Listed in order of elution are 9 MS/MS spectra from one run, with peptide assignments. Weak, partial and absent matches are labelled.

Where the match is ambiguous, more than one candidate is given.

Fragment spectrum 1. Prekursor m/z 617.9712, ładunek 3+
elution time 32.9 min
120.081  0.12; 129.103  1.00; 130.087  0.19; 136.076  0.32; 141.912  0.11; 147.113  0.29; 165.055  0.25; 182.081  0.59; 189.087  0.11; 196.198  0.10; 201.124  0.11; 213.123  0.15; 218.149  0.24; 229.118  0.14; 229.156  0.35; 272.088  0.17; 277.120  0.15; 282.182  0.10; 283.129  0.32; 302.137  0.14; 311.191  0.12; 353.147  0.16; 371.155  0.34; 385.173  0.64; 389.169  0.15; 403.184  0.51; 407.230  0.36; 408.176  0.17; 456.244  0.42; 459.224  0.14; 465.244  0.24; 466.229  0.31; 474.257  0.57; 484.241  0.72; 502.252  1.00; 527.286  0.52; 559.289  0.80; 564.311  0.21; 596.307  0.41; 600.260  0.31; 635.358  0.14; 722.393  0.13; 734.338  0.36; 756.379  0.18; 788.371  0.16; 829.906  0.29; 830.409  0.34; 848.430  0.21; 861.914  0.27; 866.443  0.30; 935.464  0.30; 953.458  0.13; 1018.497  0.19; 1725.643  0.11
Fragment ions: 120.081 is F immonium, 129.103 is y1-H2O+, 130.087 is y1-NH3+, 147.113 is y1+, 201.124 is y2-NH3+, 218.149 is y2+, 502.252 is y8-NH3++, 527.286 is y9-CH4SO++, 559.289 is y9++, 596.307 is prec-CH4SO+++, 734.338 is b6+, 788.371 is y13++, 829.906 is y14-CH4SO++, 830.409 is y14-CH4SO++ isotope, 861.914 is y14++
Rank 1: KFEVDDPM(+15.99)REELQAK picked at isotope +1
P(correct): 0.90
Next best: none close

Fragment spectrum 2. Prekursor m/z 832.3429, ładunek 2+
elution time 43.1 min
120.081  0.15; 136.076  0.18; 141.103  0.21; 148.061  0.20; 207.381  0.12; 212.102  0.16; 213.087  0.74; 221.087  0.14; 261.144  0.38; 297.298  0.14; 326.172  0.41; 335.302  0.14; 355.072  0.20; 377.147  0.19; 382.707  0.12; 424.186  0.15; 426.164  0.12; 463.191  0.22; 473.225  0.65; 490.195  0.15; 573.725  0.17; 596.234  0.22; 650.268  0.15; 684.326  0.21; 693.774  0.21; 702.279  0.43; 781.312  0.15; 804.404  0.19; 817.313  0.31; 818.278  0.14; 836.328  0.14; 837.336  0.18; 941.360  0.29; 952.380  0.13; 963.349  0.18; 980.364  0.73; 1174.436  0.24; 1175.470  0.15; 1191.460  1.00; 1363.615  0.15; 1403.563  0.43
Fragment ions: 120.081 is F immonium, 136.076 is Y immonium, 148.061 is y1+, 212.102 is int(PN), 213.087 is int(PD), 261.144 is y2+, 326.172 is int(PDI), 424.186 is int(PNPD), 463.191 is b5+, 473.225 is y4+, 596.234 is b11++, 684.326 is y6+, 693.774 is b13-NH3++, 702.279 is b13++, 817.313 is b8+, 952.380 is a9+, 963.349 is b9-NH3+, 980.364 is b9+, 1174.436 is b11-NH3+, 1191.460 is b11+, 1403.563 is b13+
Rank 1: GSGNFC(+57.02)GHYPNPDIE
P(correct): 0.90
Next best: none close

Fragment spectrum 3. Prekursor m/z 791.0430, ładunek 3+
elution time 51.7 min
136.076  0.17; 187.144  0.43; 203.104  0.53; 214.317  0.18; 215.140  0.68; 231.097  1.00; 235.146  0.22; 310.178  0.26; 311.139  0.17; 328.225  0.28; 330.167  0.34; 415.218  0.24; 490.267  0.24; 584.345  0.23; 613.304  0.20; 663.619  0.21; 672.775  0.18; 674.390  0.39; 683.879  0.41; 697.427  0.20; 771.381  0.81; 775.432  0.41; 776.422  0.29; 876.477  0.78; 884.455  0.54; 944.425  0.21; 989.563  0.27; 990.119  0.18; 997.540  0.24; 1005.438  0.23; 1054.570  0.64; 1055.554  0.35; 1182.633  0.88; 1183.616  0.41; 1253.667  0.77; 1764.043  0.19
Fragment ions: 203.104 is a2+, 231.097 is b2+, 330.167 is b3+, 490.267 is y5+, 674.390 is y7+, 775.432 is y8+, 876.477 is y9+, 989.563 is y10+
Rank 1: TEVTDC(+57.02)KGDAESSLTTALSNAAK picked at isotope +2
P(correct): 0.90
Next best: none close

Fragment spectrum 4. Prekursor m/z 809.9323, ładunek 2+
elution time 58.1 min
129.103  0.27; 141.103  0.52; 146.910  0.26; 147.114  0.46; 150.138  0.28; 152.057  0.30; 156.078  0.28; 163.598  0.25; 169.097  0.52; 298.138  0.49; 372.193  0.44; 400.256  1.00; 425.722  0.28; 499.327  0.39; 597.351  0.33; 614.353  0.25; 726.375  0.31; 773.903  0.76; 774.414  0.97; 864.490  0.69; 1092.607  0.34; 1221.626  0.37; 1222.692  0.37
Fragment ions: 129.103 is y1-H2O+, 141.103 is a2+, 147.114 is y1+, 169.097 is b2+, 298.138 is b3+, 400.256 is y4+, 499.327 is y5+, 614.353 is y6+, 773.903 is y14++, 864.490 is y8+, 1092.607 is y10+, 1221.626 is y11+
Rank 1: APEVEDLHLDVPGVK picked at isotope +1
P(correct): 0.99
Next best: none close

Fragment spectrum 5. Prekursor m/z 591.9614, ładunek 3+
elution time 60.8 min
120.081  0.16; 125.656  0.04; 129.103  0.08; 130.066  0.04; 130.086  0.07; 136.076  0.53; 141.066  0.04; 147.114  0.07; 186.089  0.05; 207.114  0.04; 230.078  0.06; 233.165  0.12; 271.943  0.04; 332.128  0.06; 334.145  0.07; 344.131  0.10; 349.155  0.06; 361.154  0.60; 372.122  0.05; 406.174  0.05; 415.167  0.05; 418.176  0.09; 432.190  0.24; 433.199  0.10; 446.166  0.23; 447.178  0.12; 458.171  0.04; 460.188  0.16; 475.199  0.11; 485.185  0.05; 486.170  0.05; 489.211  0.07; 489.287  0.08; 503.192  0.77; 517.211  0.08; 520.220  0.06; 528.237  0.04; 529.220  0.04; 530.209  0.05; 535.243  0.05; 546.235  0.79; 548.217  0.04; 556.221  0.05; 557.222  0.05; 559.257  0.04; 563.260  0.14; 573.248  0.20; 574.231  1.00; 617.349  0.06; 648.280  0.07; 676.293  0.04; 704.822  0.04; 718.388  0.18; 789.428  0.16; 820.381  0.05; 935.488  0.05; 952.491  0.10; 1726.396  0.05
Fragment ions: 120.081 is F immonium, 129.103 is y1-H2O+, 130.086 is y1-NH3+, 136.076 is Y immonium, 147.114 is y1+, 233.165 is a2+, 489.287 is y4+, 559.257 is b5-H2O+, 617.349 is y5+, 718.388 is y6+, 789.428 is y7+, 820.381 is b8+, 952.491 is y8+
Rank 1: LFDNSSGVYATQGWVK picked at isotope +2
P(correct): 0.90
Next best: none close

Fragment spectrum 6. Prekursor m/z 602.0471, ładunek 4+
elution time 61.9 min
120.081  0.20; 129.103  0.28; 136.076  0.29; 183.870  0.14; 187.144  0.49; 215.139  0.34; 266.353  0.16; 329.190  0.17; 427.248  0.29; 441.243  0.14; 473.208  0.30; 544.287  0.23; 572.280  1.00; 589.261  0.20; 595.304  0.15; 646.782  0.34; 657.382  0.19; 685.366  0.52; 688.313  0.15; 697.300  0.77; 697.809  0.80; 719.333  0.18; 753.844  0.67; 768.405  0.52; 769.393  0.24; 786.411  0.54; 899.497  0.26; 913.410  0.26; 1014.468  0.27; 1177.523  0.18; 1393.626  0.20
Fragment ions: 129.103 is y1-H2O+, 136.076 is Y immonium, 187.144 is int(LT-CO), 215.139 is int(LT), 441.243 is b8-H2O++, 473.208 is b4+, 544.287 is a5+, 572.280 is b5+, 589.261 is y10++, 646.782 is y11++, 685.366 is b6+, 697.300 is y12++, 719.333 is y6+, 753.844 is y13++, 768.405 is b7-H2O+, 769.393 is b7-NH3+, 786.411 is b7+, 899.497 is b8+, 913.410 is y8+, 1014.468 is y9+, 1177.523 is y10+, 1393.626 is y12+
Rank 1: SRDNVLTIITDYTGHDQNSQK
P(correct): 0.99
Next best: none close

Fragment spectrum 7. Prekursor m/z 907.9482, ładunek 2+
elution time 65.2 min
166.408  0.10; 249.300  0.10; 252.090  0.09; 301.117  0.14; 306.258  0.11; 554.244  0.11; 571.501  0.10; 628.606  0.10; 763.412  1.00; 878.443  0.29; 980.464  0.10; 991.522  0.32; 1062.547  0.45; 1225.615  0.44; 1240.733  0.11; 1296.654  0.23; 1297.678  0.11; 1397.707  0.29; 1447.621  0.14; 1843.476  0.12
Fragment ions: 301.117 is b4-H2O+, 763.412 is y7+, 878.443 is y8+, 991.522 is y9+, 1062.547 is y10+, 1225.615 is y11+, 1296.654 is y12+, 1397.707 is y13+
Rank 1: SGSSVTAYALDPSGVFTR
P(correct): 0.90
Next best: none close

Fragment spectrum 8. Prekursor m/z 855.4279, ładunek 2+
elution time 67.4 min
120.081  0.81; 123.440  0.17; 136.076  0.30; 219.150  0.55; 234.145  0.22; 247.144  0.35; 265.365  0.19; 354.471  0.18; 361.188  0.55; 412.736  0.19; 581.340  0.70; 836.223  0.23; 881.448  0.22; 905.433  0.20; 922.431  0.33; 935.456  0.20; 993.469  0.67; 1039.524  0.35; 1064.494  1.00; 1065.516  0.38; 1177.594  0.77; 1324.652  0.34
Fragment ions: 120.081 is F immonium, 922.431 is y8+, 993.469 is y9+, 1064.494 is y10+, 1177.594 is y11+, 1324.652 is y12+
Rank 1: IGTNFLAAW(+31.99)AATGQEK
P(correct): 0.35
Next best: none close

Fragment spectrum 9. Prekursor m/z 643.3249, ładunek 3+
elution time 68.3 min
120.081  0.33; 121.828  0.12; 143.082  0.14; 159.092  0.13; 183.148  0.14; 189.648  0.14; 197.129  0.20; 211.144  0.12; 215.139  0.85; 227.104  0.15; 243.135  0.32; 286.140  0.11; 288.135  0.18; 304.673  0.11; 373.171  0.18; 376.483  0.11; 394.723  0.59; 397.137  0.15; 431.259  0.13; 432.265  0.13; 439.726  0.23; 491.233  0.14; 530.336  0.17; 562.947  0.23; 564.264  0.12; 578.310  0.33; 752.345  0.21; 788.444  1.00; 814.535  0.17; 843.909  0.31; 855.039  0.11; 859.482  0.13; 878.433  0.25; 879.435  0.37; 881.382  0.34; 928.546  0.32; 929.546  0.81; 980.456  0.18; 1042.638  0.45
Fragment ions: 143.082 is b2+, 159.092 is W immonium, 394.723 is y6++, 562.947 is y15+++, 578.310 is y4+, 788.444 is y6+, 843.909 is y15++, 859.482 is y7+, 980.456 is b10-H2O+
Rank 1: AAVWADPETGAAPLVW(+3.99)NR
P(correct): 0.35
Next best: none close

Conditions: The study covers Lathyrus oleraceus and Aspergillus oryzae RIB40. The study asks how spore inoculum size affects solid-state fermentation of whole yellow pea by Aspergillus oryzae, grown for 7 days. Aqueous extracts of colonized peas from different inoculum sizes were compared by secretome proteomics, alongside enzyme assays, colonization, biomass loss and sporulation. Sample details: material: aqueous extract of colonized pea; time: 7 days; medium: whole yellow pea (solid-state fermentation). Protease used: trypsin. Instrument of acquisition: Orbitrap Exploris 480.